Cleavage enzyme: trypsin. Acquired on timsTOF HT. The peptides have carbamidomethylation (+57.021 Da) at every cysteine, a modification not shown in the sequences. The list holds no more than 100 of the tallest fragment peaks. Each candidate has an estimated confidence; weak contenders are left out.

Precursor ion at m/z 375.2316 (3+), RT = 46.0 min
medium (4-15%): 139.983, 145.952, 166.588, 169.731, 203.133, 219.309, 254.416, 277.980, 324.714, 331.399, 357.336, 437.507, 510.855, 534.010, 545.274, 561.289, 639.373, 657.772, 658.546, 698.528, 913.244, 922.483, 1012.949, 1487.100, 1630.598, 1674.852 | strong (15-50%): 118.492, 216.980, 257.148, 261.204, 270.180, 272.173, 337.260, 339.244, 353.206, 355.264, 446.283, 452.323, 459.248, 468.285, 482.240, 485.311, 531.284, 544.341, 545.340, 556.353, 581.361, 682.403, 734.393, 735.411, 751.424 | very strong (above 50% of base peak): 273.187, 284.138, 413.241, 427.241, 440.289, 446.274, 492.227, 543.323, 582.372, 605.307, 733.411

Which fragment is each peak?
446.274: y3 +WIK, 543.323: y4 +P, 272.173: y4++, 355.264: b3 +LKL, 452.323: b4 +P, 581.361: b5 +E, 751.424: y6-H2O, 337.260: b3-H2O

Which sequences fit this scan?
LKLPEPWIK (probable)

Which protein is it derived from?
F420-non-reducing hydrogenase vhc subunit A (NEF87_001639, A0ABY6HPB6), residues 437 to 445.